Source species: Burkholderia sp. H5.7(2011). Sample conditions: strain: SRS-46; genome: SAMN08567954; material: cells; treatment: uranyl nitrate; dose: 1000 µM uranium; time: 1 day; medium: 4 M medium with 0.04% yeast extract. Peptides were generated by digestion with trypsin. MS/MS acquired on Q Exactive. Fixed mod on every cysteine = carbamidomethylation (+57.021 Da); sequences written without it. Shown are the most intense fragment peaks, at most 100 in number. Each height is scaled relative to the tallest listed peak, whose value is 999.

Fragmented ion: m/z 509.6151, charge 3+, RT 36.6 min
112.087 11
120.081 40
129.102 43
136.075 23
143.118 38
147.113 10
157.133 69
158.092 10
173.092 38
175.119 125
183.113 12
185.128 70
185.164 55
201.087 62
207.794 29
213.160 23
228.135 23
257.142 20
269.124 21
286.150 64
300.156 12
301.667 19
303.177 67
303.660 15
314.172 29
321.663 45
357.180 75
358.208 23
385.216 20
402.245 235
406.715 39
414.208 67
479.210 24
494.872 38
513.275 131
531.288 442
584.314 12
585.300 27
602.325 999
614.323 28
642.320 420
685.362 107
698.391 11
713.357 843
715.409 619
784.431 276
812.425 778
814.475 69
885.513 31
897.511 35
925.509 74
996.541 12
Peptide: not identified
Precursor neutral mass: 1525.823 Da